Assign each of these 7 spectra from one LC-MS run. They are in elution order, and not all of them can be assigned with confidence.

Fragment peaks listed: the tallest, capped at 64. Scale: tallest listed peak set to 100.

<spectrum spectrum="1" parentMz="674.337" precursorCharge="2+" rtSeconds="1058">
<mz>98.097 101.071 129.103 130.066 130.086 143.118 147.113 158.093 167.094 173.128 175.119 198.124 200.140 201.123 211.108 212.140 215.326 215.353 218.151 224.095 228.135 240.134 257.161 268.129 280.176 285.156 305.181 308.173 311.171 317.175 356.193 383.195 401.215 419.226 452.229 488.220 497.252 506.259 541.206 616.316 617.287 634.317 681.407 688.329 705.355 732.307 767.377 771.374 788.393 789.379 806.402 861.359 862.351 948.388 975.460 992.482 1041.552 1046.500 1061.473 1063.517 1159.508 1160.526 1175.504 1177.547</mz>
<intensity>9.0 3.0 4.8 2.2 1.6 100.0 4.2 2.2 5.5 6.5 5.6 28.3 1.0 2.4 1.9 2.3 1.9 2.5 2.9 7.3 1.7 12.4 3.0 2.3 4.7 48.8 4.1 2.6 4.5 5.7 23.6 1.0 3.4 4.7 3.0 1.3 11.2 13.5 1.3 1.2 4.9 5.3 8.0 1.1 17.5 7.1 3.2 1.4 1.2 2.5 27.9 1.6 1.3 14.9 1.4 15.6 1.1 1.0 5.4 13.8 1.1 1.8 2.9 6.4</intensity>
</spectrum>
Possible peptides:
1. [Carbamidomethyl]-INAWTAQSNSAK (70%)
Fragment assignments: 143.118 [a1], 285.156 [b2], 806.402 [y8], 356.193 [b3], 705.355 [y7], 992.482 [y9], 1063.517 [y10], 506.259 [y5], 634.317 [y6], 617.287 [y6-NH3], 129.103 [y1-H2O], 419.226 [y4], 147.113 [y1], 305.181 [y3], 401.215 [y4-H2O], 101.071 [immonium Q], 257.161 [a2], 218.151 [y2], 789.379 [y8-NH3], 201.123 [y2-NH3], 268.129 [b2-NH3], 1160.526 [y11-NH3], 130.086 [y1-NH3], 975.460 [y9-NH3], 788.393 [y8-H2O], 688.329 [y7-NH3], 1046.500 [y10-NH3], 200.140 [y2-H2O]

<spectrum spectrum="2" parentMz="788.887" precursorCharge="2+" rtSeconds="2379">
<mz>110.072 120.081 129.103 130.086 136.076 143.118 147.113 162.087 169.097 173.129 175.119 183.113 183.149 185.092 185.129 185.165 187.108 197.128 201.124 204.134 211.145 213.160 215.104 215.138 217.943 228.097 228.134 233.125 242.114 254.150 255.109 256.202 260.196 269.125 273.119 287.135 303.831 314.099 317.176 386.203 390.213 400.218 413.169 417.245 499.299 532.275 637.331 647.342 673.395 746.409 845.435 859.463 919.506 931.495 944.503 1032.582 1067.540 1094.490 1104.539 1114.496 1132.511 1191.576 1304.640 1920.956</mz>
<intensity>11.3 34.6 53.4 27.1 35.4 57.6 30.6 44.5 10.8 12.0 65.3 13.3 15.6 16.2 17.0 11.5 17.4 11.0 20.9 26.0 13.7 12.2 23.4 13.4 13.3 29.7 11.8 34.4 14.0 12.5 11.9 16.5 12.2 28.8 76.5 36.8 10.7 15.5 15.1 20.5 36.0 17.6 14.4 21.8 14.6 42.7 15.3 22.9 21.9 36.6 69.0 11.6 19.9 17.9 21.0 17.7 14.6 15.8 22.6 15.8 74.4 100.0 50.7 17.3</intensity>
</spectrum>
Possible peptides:
1. [Carbamidomethyl]-SQLSC[Carbamidomethyl]VVVDDIER (70%)
Fragment assignments: 1191.576 [y10], 273.119 [b2], 845.435 [y7], 175.119 [y1], 1304.640 [y11], 532.275 [y4], 287.135 [y2-NH3], 1104.539 [y9], 417.245 [y3], 944.503 [y8], 386.203 [b3], 400.218 [y3-NH3], 255.109 [b2-H2O]

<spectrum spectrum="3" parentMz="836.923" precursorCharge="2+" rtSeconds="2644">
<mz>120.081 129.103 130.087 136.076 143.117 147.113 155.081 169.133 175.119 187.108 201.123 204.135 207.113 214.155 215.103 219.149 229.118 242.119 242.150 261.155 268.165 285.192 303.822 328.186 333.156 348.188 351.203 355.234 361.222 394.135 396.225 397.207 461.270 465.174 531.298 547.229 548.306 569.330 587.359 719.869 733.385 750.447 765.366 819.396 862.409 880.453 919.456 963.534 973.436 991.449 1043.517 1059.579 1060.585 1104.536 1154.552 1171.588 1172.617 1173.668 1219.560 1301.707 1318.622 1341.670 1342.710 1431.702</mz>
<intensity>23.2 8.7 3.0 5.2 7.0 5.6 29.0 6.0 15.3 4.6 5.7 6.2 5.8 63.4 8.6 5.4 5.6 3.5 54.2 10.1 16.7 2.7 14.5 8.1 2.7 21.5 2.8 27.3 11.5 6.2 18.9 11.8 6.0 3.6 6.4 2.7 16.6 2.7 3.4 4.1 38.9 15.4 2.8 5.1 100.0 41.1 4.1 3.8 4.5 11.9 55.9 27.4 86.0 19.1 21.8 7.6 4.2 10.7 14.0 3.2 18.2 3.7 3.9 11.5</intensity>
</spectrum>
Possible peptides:
1. FSPGLQYFGQSLSGGK (99%)
Fragment assignments: 1043.517 [y10], 880.453 [y9], 733.385 [y8], 120.081 [immonium F], 1154.552 [y11-NH3], 348.188 [y4], 396.225 [internal-PGLQ], 268.165 [internal-PGL], 548.306 [y6], 261.155 [y3], 129.103 [y1-H2O], 1171.588 [y11], 204.135 [y2], 461.270 [y5], 207.113 [a2], 147.113 [y1], 136.076 [immonium Y], 187.108 [y2-NH3], 719.869 [y14^2], 1341.670 [y13], 130.087 [y1-NH3], 333.156 [internal-FGQ]

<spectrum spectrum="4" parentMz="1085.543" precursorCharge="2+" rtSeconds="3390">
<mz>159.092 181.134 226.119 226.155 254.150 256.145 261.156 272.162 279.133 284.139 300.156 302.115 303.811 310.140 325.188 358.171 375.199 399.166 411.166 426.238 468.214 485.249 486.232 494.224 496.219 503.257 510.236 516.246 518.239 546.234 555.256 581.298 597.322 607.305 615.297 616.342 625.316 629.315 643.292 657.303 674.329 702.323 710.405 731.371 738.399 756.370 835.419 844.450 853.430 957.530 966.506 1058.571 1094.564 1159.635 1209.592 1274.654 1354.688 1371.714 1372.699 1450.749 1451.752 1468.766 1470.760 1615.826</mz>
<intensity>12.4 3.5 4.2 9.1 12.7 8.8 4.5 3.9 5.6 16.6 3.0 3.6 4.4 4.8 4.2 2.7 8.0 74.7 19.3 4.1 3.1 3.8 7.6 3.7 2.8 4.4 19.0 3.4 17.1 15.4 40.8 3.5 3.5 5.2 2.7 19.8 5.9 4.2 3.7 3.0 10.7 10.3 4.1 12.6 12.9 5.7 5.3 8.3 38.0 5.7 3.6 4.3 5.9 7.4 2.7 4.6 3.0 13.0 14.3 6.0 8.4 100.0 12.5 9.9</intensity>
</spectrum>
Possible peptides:
1. [Carbamidomethyl]-VPWDFPPDTTLLDLQNNK (75%)
Fragment assignments: 1468.766 [y13], 399.166 [internal-PWD], 555.256 [b4], 616.342 [y5], 284.139 [internal-PW], 546.234 [internal-PWDF], 1371.714 [y12], 254.150 [b2], 731.371 [y6], 159.092 [immonium W], 674.329 [a5], 702.323 [b5], 1615.826 [y14], 226.155 [a2], 256.145 [internal-PW-CO], 1451.752 [y13-NH3], 844.450 [y7], 375.199 [y3], 486.232 [y4-NH3], 1159.635 [y10], 1450.749 [y13-H2O], 625.316 [internal-PPDTTL], 957.530 [y8], 310.140 [internal-PPD], 1274.654 [y11], 261.156 [y2], 503.257 [y4], 1058.571 [y9], 629.315 [y11-NH3^2], 485.249 [y4-H2O], 643.292 [internal-PWDFP], 302.115 [internal-WD], 1354.688 [y12-NH3], 358.171 [y3-NH3]

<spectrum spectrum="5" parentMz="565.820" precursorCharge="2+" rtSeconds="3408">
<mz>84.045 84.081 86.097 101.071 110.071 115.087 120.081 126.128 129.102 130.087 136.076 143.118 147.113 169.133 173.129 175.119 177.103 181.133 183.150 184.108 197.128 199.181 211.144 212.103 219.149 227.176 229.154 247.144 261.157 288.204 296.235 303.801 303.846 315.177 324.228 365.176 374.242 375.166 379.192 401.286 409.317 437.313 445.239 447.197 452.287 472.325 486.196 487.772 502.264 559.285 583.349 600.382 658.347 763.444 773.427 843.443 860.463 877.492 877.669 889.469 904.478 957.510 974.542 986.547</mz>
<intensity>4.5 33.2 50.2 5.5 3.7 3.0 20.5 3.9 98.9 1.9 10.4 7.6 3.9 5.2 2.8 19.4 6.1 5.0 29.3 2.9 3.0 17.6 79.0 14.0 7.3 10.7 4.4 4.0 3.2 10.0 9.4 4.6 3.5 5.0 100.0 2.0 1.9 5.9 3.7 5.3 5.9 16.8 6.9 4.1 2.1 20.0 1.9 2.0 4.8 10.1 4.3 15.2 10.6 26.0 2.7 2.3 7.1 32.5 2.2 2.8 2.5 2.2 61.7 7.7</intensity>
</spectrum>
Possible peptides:
1. [Carbamidomethyl]-VPNYQALLR (90%)
Fragment assignments: 129.102 [a1], 974.542 [y8], 86.097 [immonium L/I], 877.492 [y7], 763.444 [y6], 472.325 [y4], 175.119 [y1], 199.181 [internal-LL-CO], 600.382 [y5], 212.103 [internal-PN], 227.176 [internal-LL], 136.076 [immonium Y], 288.204 [y2], 860.463 [y7-NH3], 375.166 [internal-PNY], 101.071 [immonium Q], 401.286 [y3], 84.045 [immonium Q-NH3], 583.349 [y5-NH3], 184.108 [internal-PN-CO], 843.443 [b7], 957.510 [y8-NH3], 487.772 [y8^2]

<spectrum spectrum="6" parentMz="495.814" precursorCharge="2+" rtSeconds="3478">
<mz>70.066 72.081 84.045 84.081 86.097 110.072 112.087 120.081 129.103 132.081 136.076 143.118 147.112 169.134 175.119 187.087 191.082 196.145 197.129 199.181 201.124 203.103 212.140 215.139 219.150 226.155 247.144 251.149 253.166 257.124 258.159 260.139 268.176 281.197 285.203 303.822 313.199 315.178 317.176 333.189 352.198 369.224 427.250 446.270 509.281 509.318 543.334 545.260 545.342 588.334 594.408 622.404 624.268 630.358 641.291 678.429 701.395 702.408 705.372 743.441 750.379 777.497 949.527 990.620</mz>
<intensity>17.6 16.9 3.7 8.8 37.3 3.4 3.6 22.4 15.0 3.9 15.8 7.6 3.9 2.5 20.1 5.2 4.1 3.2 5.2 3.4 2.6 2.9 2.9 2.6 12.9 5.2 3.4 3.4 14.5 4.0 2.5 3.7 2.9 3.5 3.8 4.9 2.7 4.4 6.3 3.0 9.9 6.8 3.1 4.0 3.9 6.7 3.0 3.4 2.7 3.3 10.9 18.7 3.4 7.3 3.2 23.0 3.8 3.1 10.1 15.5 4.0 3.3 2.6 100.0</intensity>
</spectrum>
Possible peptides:
1. [Carbamidomethyl]-RVPVIPPR (80%)
Fragment assignments: 990.620 [p], 86.097 [immonium L/I], 678.429 [y6], 175.119 [y1], 622.404 [b5], 70.066 [immonium P], 72.081 [immonium V], 594.408 [a5], 352.198 [y3-NH3], 369.224 [y3], 509.318 [b4], 285.203 [a2], 112.087 [immonium R-NH3], 777.497 [y7], 313.199 [b2]

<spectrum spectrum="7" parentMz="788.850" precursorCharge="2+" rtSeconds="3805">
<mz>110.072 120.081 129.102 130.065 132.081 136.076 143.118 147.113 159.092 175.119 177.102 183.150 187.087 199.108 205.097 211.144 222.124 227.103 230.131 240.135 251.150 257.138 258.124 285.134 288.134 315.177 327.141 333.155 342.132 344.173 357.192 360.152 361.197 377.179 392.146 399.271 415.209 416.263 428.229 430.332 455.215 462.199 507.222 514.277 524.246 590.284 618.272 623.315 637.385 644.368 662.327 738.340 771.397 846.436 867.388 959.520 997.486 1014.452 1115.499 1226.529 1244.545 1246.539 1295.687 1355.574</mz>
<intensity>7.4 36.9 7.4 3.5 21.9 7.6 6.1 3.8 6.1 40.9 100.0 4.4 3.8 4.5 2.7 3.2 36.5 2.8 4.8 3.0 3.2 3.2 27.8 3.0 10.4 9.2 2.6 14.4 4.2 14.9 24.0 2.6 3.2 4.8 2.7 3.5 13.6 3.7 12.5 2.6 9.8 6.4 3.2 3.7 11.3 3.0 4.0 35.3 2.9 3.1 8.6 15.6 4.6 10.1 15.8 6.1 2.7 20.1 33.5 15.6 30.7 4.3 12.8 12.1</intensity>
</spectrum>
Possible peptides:
1. [Carbamidomethyl]-FQETFEDVFSDR (90%)
Fragment assignments: 177.102 [a1], 175.119 [y1], 120.081 [immonium F], 623.315 [y5], 1115.499 [y9], 1244.545 [y10], 1014.452 [y8], 867.388 [y7], 738.340 [y6], 1226.529 [y10-H2O], 333.155 [b2], 1355.574 [y11-NH3], 524.246 [y4], 462.199 [b3], 377.179 [y3], 507.222 [y4-NH3], 205.097 [b1], 392.146 [internal-FED], 360.152 [y3-NH3]

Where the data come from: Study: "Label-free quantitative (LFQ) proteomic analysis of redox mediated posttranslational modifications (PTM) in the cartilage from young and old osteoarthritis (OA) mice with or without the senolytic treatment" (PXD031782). The sample was obtained from Mus musculus. The study asks whether intra-articular senolytic treatment (UBX0101, a p53/MDM2 interaction inhibitor) changes oxidative post-translational modifications (advanced glycation and lipoxidation end products) and protein abundance in knee joint cartilage of young and aged mice with surgically induced osteoarthritis. Young (10 week) and aged (19 month) male mice received anterior cruciate ligament transection and then vehicle or UBX0101 injections, and cartilage proteins were analysed by label-free proteomics. enzyme=trypsin. The mass spectrometer was Q Exactive HF.